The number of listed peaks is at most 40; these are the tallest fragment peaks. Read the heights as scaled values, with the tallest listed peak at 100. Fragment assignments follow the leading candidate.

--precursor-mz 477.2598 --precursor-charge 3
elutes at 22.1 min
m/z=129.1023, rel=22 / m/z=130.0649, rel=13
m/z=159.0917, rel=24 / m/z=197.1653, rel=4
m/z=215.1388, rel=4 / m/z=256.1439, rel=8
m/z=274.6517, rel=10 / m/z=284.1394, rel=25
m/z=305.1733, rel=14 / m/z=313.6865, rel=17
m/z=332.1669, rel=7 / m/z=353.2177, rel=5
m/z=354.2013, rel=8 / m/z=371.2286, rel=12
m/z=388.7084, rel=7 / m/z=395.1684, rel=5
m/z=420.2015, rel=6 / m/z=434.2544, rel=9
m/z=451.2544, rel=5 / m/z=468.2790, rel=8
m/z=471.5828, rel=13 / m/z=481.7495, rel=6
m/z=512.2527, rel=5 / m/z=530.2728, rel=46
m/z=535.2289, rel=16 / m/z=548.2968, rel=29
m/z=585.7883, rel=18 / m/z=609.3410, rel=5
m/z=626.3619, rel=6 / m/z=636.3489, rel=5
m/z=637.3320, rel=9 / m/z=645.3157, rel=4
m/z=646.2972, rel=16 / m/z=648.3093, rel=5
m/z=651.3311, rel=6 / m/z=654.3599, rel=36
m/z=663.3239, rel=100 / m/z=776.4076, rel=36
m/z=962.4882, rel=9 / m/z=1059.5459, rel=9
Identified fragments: 434.25 y3, 548.30 y4, 274.65 y4++, 663.32 y5, 332.17 y5++, 776.41 y6, 388.71 y6++, 962.49 y7, 481.75 y7++, 1059.55 y8, 530.27 y8++, 651.33 y10++, 371.23 b3, 468.28 b4, 654.36 b5, 129.10 y1-H2O, 645.32 y5-H2O, 646.30 y5-NH3, 585.79 y9-H2O++, 353.22 b3-H2O, 354.20 b3-NH3, 451.25 b4-NH3, 636.35 b5-H2O, 637.33 b5-NH3, 626.36 a5, 471.58 precursor-NH3+++, 256.14 internal PW-CO, 284.14 internal PW, 512.25 internal PWID, 159.09 Imm-W
Best match: KLEPWIDNMRK, very strong
Modified residues: none
Formula: C64H104N18O17S
Intensity explained: 85%
Taxon: Akkermansia muciniphila

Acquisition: The sample originates from Akkermansia muciniphila ATCC BAA-835. The sample: strain: MucT (ATCC BAA-835); material: cells; medium: basal medium; treatment: vehicle control; time: 12 h. Cleaved with trypsin. The spectra come from Orbitrap Exploris 480, and fragmentation was by HCD.